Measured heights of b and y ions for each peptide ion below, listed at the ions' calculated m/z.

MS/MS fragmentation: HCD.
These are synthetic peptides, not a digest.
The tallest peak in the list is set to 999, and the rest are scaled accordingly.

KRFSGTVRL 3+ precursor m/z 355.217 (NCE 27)
132.102: 38 "y1+"
216.640: 19 "b3++"
244.663: 89 "y4++"
260.156: 9 "b4++"
273.174: 8 "y5++"
285.203: 25 "b2+"
288.203: 334 "y2+"
288.666: 25 "b5++"
339.190: 16 "b6++"
387.271: 999 "y3+"
388.724: 14 "b7++"
466.775: 15 "b8++"
468.275: 849 "y8++"
488.319: 597 "y4+"
545.341: 653 "y5+"
576.325: 40 "b5+"
632.373: 225 "y6+"
677.373: 12 "b6+"
779.441: 72 "y7+"

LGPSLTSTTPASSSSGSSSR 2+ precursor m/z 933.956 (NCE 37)
175.119: 121 "y1+"
349.183: 50 "y3+"
355.198: 72 "b4+"
667.301: 60 "y7+"
754.333: 78 "y8+"
841.365: 116 "y9+"
912.402: 53 "y10+"
1009.454: 999 "y11+"
1110.502: 219 "y12+"
1211.550: 208 "y13+"
1298.582: 308 "y14+"
1399.630: 439 "y15+"
1512.714: 68 "y16+"

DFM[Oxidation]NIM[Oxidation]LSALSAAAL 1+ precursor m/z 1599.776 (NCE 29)
410.138: 120 "b3+"
524.181: 397 "b4+"
637.265: 999 "b5+"
784.300: 811 "b6+"
897.384: 922 "b7+"
984.417: 523 "b8+"
1055.454: 914 "b9+"
1168.538: 902 "b10+"
1255.570: 242 "b11+"
1326.607: 85 "b12+"
1397.644: 325 "b13+"
1468.681: 80 "b14+"

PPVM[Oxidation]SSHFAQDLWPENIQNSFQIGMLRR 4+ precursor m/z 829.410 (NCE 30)
175.119: 40 "y1+"
294.181: 11 "b3+"
376.673: 85 "b7++"
450.208: 79 "b8++"
485.726: 122 "b9++"
549.755: 89 "b10++"
554.308: 12 "y9++"
601.649: 117 "y15+++"
607.269: 648 "b11++"
663.676: 51 "y16+++"
663.811: 254 "b12++"
675.359: 33 "y11++"
731.901: 13 "y12++"
752.340: 104 "b7+"
756.851: 75 "b13++"
788.922: 66 "y13++"
805.377: 15 "b14++"
853.444: 54 "y14++"
899.408: 29 "b8+"
901.970: 999 "y15++"
970.445: 36 "b9+"
995.010: 227 "y16++"
1051.552: 82 "y17++"
1109.065: 92 "y18++"
1173.095: 50 "y19++"
1208.613: 34 "y20++"
1326.615: 19 "b12+"
1512.694: 18 "b13+"

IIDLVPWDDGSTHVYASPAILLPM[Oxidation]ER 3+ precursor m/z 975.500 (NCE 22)
227.175: 19 "b2+"
342.202: 55 "b3+"
455.286: 115 "b4+"
528.299: 11 "y9++"
548.250: 21 "y4+"
554.355: 211 "b5+"
571.816: 3 "y10++"
661.334: 13 "y5+"
774.418: 13 "y6+"
856.420: 3 "b15++"
929.480: 10 "y17++"
935.455: 5 "b17++"
986.993: 8 "y18++"
1044.507: 11 "y19++"
1055.592: 21 "y9+"
1076.042: 8 "b20++"
1132.583: 9 "b21++"
1137.547: 8 "y20++"
1142.624: 13 "y10+"
1186.073: 999 "y21++"
1189.126: 3 "b22++"
1213.661: 5 "y11+"
1235.607: 67 "y22++"
1292.149: 12 "y23++"
1349.663: 64 "y24++"
1375.691: 4 "b25++"
1376.724: 5 "y12+"

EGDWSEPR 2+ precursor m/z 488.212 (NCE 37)
175.119: 153 "y1+"
187.071: 11 "b2+"
272.172: 999 "y2+"
401.214: 90 "y3+"
488.246: 603 "y4+"
674.326: 189 "y5+"
789.353: 51 "y6+"
846.374: 46 "y7+"

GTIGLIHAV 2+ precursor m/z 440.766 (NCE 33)
118.086: 20 "y1+"
159.076: 213 "b2+"
189.123: 44 "y2+"
272.160: 14 "b3+"
326.182: 999 "y3+"
329.182: 42 "b4+"
361.732: 19 "y7++"
439.266: 183 "y4+"
552.350: 90 "y5+"
609.372: 779 "y6+"
722.456: 135 "y7+"

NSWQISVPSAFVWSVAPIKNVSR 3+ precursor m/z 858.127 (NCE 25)
159.092: 292 "W immonium"
175.119: 38 "y1+"
202.082: 43 "b2+"
388.162: 222 "b3+"
516.220: 215 "b4+"
629.304: 135 "b5+"
716.336: 29 "b6+"
813.494: 51 "y7+"
815.405: 32 "b7+"
879.489: 999 "y16++"
884.531: 52 "y8+"
929.023: 207 "y17++"
972.539: 948 "y18++"
1029.081: 606 "y19++"
1093.110: 351 "y20++"
1186.150: 43 "y21++"
1256.711: 77 "y11+"

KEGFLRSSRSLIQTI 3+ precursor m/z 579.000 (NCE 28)
132.102: 240 "y1+"
233.150: 316 "y2+"
687.896: 163 "b12++"
739.428: 510 "y13++"
751.926: 716 "b13++"
802.449: 278 "b14++"
803.949: 999 "y14++"

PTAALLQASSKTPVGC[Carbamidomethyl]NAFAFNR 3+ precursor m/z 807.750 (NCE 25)
175.119: 231 "y1+"
199.108: 337 "b2+"
270.145: 168 "b3+"
341.182: 636 "b4+"
454.266: 510 "b5+"
567.350: 257 "b6+"
585.330: 241 "b12++"
626.798: 483 "y11++"
695.409: 266 "b7+"
725.373: 230 "y6+"
828.402: 403 "y15++"
863.920: 568 "y16++"
884.457: 243 "b18++"
927.949: 506 "y17++"
984.491: 999 "y18++"
1041.033: 461 "y19++"
1056.468: 343 "y9+"
1112.071: 459 "y21++"
1162.594: 286 "y22++"
1252.589: 509 "y11+"

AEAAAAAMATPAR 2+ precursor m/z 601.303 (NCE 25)
175.119: 50 "y1+"
201.087: 316 "b2+"
272.124: 501 "b3+"
343.161: 367 "b4+"
343.209: 342 "y3+"
414.198: 423 "b5+"
430.226: 35 "y9++"
444.257: 476 "y4+"
485.235: 452 "b6+"
501.263: 43 "y11++"
515.294: 534 "y5+"
556.273: 306 "b7+"
646.334: 911 "y6+"
687.313: 194 "b8+"
717.371: 999 "y7+"
758.350: 110 "b9+"
788.408: 933 "y8+"
859.445: 679 "y9+"
930.483: 271 "y10+"
1001.520: 253 "y11+"